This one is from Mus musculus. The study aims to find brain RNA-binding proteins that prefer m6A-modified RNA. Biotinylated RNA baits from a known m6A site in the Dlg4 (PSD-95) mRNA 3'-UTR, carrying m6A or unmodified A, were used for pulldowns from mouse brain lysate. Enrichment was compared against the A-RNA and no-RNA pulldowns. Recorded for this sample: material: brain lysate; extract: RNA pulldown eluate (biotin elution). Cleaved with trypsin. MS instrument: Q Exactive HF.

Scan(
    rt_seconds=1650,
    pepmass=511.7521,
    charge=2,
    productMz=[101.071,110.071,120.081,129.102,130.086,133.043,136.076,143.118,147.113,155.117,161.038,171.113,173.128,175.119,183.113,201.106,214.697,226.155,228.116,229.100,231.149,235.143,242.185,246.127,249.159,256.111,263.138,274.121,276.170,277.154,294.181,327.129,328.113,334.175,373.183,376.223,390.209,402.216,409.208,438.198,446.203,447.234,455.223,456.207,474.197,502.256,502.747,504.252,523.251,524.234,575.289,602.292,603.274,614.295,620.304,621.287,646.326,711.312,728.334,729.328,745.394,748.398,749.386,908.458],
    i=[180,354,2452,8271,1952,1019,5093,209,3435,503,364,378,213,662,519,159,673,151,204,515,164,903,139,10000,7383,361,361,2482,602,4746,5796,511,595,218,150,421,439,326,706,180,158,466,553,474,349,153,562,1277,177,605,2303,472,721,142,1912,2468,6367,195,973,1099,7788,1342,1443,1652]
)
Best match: C(cam)IKPN(deam)DFK - 98%
Molecular formula: C45H71N11O14S | Monoisotopic mass: 1021.4903 Da | Precursor error: -0.6 ppm | Intensity explained: 52% | Neutral mass: 1021.490 Da | Residues whose order the peaks leave open: C1-I2
Interpreted peaks: 120.08 immonium F | 129.10 y1-H2O | 130.09 y1-NH3 | 133.04 a1 | 147.11 y1 | 226.16 internal KP | 242.19 internal IK | 246.13 a2 | 256.11 b2-H2O | 274.12 b2 | 276.17 y2-H2O | 277.15 y2-NH3 | 294.18 y2 | 328.11 internal PN(deam)D | 402.22 b3 | 409.21 y3 | 456.21 internal KPN(deam)D | 502.75 precursor-H2O^2+ | 524.23 y4 | 603.27 y5-H2O | 614.30 b5 | 621.29 y5 | 711.31 b6-H2O | 729.33 b6 | 749.39 y6